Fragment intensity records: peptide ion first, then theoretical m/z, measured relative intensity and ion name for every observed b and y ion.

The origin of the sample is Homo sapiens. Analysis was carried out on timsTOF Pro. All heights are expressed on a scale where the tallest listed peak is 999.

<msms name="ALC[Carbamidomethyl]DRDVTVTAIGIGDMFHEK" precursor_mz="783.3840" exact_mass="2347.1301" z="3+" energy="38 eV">
<moz>560.283 566.277 573.784 609.303 691.323 830.383 863.372 931.430 976.456 1033.477 1131.546 1202.583 1217.598</moz>
<abundance>392 374 324 999 329 329 547 433 424 251 347 219 224</abundance>
<assignment>"y4" "b10 2+" "y10 2+" "y11 2+" "y5" "b7" "y7" "b8" "y8" "y9" "b10" "b11" "y11"</assignment>
</msms>

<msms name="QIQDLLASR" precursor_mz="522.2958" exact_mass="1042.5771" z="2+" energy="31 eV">
<moz>242.150 262.151 446.272 559.356 674.383 802.442 915.526</moz>
<abundance>411 999 500 572 354 770 406</abundance>
<assignment>"b2" "y2" "y4" "y5" "y6" "y7" "y8"</assignment>
</msms>

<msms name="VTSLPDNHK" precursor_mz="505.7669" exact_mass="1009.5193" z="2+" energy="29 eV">
<moz>398.215 513.242 610.294 723.378 727.362 810.410 911.458</moz>
<abundance>331 303 999 217 344 276 444</abundance>
<assignment>"y3" "y4" "y5" "y6" "b7" "y7" "y8"</assignment>
</msms>

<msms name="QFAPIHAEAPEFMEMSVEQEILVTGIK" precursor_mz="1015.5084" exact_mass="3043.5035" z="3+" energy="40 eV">
<moz>317.218 347.171 418.266 517.334 565.327 596.293 630.419 658.377 669.828 723.897 735.348 743.503 765.404 799.869 853.939 865.389 872.545 894.447 908.905 927.473 965.484 1000.604 1022.961 1040.521 1062.537 1086.990 1129.646 1151.511 1191.579 1208.053 1228.715 1264.595 1314.130 1315.747 1338.648 1446.787 1449.706 1469.688</moz>
<abundance>308 594 605 454 400 486 508 459 605 740 475 362 346 481 421 448 416 448 718 205 383 999 691 772 211 497 578 470 275 583 383 729 626 729 248 378 216 103</abundance>
<assignment>"y3" "b3" "y4" "y5" "y10 2+" "b11 2+" "y6" "y12 2+" "b12 2+" "y13 2+" "b13 2+" "y7" "b7" "b14 2+" "y15 2+" "b15 2+" "y8" "b8" "b16 2+" "y16 2+" "b9" "y9" "b18 2+" "y18 2+" "b10" "b19 2+" "y10" "b20 2+" "b11" "b21 2+" "y11" "b22 2+" "b23 2+" "y12" "b12" "y13" "b26 2+" "b13"</assignment>
</msms>

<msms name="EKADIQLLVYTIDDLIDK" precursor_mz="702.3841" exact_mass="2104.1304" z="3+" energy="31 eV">
<moz>685.352 718.362 798.436 831.446 911.520 932.494 1010.588 1095.557 1194.625 1274.699 1307.709</moz>
<abundance>156 312 489 730 524 638 602 531 142 999 376</abundance>
<assignment>"b6" "y6" "b7" "y7" "b8" "y8" "b9" "y9" "y10" "b11" "y11"</assignment>
</msms>

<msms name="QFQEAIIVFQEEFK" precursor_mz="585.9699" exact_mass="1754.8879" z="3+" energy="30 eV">
<moz>294.181 414.200 533.235 552.266 604.273 680.325 717.357 814.422 827.393 830.441 926.462</moz>
<abundance>999 534 515 682 68 546 658 403 800 267 614</abundance>
<assignment>"y2" "y6 2+" "b4" "y4" "b5" "y5" "b6" "y13 2+" "y6" "b7" "y7"</assignment>
</msms>

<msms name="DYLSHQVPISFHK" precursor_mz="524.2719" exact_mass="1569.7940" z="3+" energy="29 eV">
<moz>284.172 431.240 518.272 546.801 590.317 631.356 646.859 728.391 728.409 744.331 843.400 1179.627</moz>
<abundance>483 794 933 357 576 370 496 304 661 999 602 139</abundance>
<assignment>"y2" "y3" "y4" "y9 2+" "y10 2+" "y5" "y11 2+" "y12 2+" "y6" "b6" "b7" "y10"</assignment>
</msms>

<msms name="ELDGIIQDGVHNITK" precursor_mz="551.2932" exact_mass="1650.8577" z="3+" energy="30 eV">
<moz>243.134 442.235 506.265 562.807 612.346 619.349 647.859 705.373 768.436 883.463 884.436 1011.522 1124.606</moz>
<abundance>774 886 733 838 644 717 628 72 741 999 790 854 193</abundance>
<assignment>"b2" "y8 2+" "y9 2+" "y10 2+" "y5" "y11 2+" "y12 2+" "y13 2+" "y7" "y8" "b8" "y9" "y10"</assignment>
</msms>

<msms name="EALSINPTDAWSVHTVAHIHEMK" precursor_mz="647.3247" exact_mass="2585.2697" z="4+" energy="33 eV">
<moz>278.153 314.171 401.203 407.196 533.279 544.255 601.809 657.339 694.859 794.398 823.417 865.435 880.930 931.454 964.503 979.981 1037.002 1065.551 1202.610</moz>
<abundance>790 942 725 894 999 564 781 653 564 870 653 580 556 774 290 830 701 991 701</abundance>
<assignment>"y2" "b3" "b4" "y3" "y9 2+" "y4" "y10 2+" "y5" "y12 2+" "y6" "y14 2+" "y7" "y15 2+" "y16 2+" "y8" "y17 2+" "y18 2+" "y9" "y10"</assignment>
</msms>

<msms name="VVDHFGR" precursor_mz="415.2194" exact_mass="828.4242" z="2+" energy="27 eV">
<moz>379.209 516.268 598.298 631.295 730.363</moz>
<abundance>529 854 366 999 593</abundance>
<assignment>"y3" "y4" "b5" "y5" "y6"</assignment>
</msms>

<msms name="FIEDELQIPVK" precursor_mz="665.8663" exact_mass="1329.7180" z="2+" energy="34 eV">
<moz>246.181 261.160 343.234 456.318 505.229 584.377 634.272 697.461 747.356 826.503 875.415 941.530 988.499 1070.573 1183.657</moz>
<abundance>753 999 769 824 595 824 523 943 824 840 824 262 301 333 555</abundance>
<assignment>"y2" "b2" "y3" "y4" "b4" "y5" "b5" "y6" "b6" "y7" "b7" "y8" "b8" "y9" "y10"</assignment>
</msms>

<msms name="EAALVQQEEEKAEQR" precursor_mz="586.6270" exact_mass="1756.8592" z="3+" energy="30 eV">
<moz>272.124 445.222 503.257 573.773 631.352 637.802 687.336 743.878 760.395 779.397 889.437 1018.480 1146.539 1274.597</moz>
<abundance>467 515 232 489 592 429 999 532 330 386 107 592 291 257</abundance>
<assignment>"b3" "y7 2+" "y4" "y9 2+" "y5" "y10 2+" "y11 2+" "y12 2+" "y6" "y13 2+" "y7" "y8" "y9" "y10"</assignment>
</msms>

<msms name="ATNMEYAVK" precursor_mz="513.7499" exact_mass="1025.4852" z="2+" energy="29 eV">
<moz>287.135 480.282 609.324 710.281 740.365 854.408 955.455</moz>
<abundance>552 427 999 467 473 717 907</abundance>
<assignment>"b3" "y4" "y5" "b6" "y6" "y7" "y8"</assignment>
</msms>